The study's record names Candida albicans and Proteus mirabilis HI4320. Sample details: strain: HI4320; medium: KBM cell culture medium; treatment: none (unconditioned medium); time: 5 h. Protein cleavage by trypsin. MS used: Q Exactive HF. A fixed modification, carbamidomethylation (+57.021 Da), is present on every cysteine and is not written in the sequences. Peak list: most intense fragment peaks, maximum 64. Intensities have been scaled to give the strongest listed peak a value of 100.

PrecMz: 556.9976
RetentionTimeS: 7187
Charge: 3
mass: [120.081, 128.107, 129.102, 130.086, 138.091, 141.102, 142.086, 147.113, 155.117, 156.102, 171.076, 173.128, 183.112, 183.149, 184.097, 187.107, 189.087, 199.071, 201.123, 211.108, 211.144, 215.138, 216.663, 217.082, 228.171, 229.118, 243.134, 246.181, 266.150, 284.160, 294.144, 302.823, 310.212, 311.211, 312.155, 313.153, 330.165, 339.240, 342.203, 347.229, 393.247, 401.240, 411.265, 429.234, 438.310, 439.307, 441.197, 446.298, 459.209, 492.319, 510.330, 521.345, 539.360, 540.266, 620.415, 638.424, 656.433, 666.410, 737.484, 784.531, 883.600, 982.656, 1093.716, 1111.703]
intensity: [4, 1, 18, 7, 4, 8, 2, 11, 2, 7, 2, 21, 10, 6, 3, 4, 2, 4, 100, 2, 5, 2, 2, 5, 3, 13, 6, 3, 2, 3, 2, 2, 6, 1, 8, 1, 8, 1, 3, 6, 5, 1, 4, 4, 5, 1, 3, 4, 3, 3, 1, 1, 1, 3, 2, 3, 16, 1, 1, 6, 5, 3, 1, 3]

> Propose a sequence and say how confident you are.
DLESIEVVKPIVTVK [near certain]

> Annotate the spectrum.
201.123 [a2], 129.102 [y1-H2O], 656.433 [y6], 229.118 [b2], 147.113 [y1], 330.165 [a3], 130.086 [y1-NH3], 243.134 [int(LE)], 183.149 [int(PI-CO)], 310.212 [int(PIV)], 784.531 [y7], 347.229 [y3], 211.144 [int(PI)], 883.600 [y8], 217.082 [int(ES)], 438.310 [int(VKPI)], 446.298 [y4], 199.071 [int(ES-H2O)], 429.234 [int(SIEV)], 228.171 [y2-H2O], 638.424 [y6-H2O], 342.203 [int(IEV)], 459.209 [int(ESIE)], 982.656 [y9], 246.181 [y2], 540.266 [b5-H2O], 1111.703 [y10], 211.108 [b2-H2O], 215.138 [y4-NH3++], 189.087 [int(ES-CO)], 339.240 [int(KPI)], 510.330 [int(PIVTV)]

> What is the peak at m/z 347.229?
m/z 347.229: y3, the last 3 residues (TVK), charge 1+.

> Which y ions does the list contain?
y1, y2, y3, y4, y6, y7, y8, y9 and y10.

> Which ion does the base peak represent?
Ion: a2. m/z: 201.123. Corresponds to the first 2 residues (DL), charge 1+, minus CO.

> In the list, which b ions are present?
b2.